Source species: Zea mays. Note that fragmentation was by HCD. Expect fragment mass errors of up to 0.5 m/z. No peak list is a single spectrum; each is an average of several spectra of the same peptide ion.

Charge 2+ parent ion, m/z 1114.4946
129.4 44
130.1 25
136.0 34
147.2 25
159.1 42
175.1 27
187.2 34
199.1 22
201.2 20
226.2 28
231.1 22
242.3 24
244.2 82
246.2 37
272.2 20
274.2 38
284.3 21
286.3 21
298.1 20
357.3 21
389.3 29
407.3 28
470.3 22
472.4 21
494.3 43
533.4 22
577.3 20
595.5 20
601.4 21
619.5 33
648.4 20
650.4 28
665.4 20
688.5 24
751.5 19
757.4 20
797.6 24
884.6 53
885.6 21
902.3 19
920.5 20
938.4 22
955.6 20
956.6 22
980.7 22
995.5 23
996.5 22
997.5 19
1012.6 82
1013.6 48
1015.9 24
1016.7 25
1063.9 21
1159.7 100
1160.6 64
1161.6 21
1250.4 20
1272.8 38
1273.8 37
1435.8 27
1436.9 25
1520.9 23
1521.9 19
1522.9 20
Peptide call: SWDDDSSYIFGASFGVSYPK - 0.99
Calculated monoisotopic mass: 2226.9746 Da | Explained intensity: 57% | Cleavages seen: 15 of 19 | Order taken from the database: S1-W2, D4-S6, G15-V16
Peak identities:
| m/z | ion |
|---|---|
| 1159.7 | y11 |
| 1012.6 | y10 |
| 244.2 | y2 |
| 1160.6 | y11 M+1 |
| 884.6 | y8 |
| 1013.6 | y10 M+1 |
| 494.3 | y4 |
| 159.1 | W immonium |
| 274.2 | b2 |
| 1272.8 | y12 |
| 1273.8 | y12 M+1 |
| 246.2 | a2 |
| 136.0 | Y immonium |
| 389.3 | b3 or y3-H2O |
| 650.4 | y6 |
| 226.2 | y2-H2O |
| 407.3 | y3 |
| 1435.8 | y13 |
| 147.2 | y1 |
| 1436.9 | y13 M+1 |
| 130.1 | y1-NH3 |
| 797.6 | y7 |
| 995.5 | y10-NH3 |
| 938.4 | b8-H2O |
| 885.6 | y8 M+1 |
| 955.6 | y9 |
| 920.5 | y17²⁺ |
| 1522.9 | y14 |